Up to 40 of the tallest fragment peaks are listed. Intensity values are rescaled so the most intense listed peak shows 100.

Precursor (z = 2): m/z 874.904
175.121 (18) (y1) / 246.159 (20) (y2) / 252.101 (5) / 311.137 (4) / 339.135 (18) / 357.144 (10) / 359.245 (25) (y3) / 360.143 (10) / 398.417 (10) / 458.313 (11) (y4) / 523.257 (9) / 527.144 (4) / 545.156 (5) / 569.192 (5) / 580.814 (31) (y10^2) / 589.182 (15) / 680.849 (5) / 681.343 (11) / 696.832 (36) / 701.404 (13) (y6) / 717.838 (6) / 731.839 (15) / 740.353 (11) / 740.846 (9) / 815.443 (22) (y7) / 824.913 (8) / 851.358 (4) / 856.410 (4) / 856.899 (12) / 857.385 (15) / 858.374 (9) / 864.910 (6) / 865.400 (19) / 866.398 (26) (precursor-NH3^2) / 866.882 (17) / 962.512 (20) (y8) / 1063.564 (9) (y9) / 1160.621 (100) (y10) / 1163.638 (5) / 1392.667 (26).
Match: (+43.01)-GGSSPC(+57.02)PTFNNEVLAR (99%)
Modifications: carbamylation on the N-terminus and carbamidomethylation on C6; Monoisotopic mass: 1747.7948 Da; Backbone bonds with an ion: 9 of 15; From protein: TLD domain-containing protein 2 (TLDC2, A0PJX2); Residues: 185-200; Species: Homo sapiens; Observed mass: 1747.793 Da; Order taken from the database: G1-C6, N11-E12

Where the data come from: Organism(s): Homo sapiens. Proteolysis was carried out with trypsin. Spectra were acquired by HCD fragmentation.